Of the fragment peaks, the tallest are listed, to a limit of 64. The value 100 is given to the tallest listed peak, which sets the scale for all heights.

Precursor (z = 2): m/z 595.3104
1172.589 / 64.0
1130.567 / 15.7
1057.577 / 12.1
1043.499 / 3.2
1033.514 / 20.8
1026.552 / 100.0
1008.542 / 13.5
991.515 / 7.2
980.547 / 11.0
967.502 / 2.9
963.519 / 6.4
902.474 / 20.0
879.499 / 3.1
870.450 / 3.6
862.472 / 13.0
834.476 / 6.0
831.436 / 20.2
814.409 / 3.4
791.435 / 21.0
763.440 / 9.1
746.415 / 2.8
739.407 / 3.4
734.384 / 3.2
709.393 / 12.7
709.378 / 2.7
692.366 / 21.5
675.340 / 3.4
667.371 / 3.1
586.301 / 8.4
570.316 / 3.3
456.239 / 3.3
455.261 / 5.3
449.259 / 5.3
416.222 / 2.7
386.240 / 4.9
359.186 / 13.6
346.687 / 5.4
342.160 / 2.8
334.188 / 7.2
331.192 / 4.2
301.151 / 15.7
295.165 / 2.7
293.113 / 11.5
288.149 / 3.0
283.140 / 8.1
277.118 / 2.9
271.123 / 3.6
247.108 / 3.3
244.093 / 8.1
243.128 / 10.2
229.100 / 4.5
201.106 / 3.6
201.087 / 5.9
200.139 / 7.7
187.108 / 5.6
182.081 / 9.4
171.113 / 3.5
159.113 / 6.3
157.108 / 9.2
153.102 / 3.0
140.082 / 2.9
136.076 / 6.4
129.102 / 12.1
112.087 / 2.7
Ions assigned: 182.081 is y(1) +Y | 734.384 is y(6) | 831.436 is y(7) +P | 416.222 is y(7)²⁺ | 902.474 is y(8) +A | 1033.514 is y(9) +M | 288.149 is b(2) +RM | 359.186 is b(3) +A | 456.239 is b(4) +P | 709.393 is b(6) +PR | 879.499 is b(8) +VA | 1008.542 is b(9) +E | 293.113 is y(2)-H2O | 814.409 is y(7)-NH3 | 271.123 is b(2)-NH3 | 342.160 is b(3)-NH3 | 692.366 is b(6)-NH3 | 346.687 is b(6)-NH3²⁺ | 791.435 is b(7)-NH3 | 862.472 is b(8)-NH3 | 991.515 is b(9)-NH3 | 331.192 is a(3) | 980.547 is a(9) | 586.301 is p-H2O²⁺ | 112.087 is imm R-NH3 | 136.076 is imm Y
Best match: RMAPPRVAEY
Probability correct: 99%
PTMs: none; Formula: C52H84N16O14S; Matched intensity: 39%; Bonds covered: 7 of 9; Source protein: Putative aminopeptidase W07G4.4 (lap-2, Q27245); Order taken from the database: P5-R6, V7-A8

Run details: organism=Caenorhabditis elegans. Recorded for this sample: strain: syp-4::ha(ie29); gfp::cosa-1(meIs8); genotype: HA-tagged SYP-4, GFP-tagged COSA-1; material: meiotic nuclei from germline; time: young adult (48 hours after L1); medium: peptone-enriched nematode growth medium with E. coli OP50; treatment: bait: anti-HA antibody (SYP-4::HA); extract: anti-HA immunoprecipitation, in-gel digestion. Protein digestion was performed with chymotrypsin.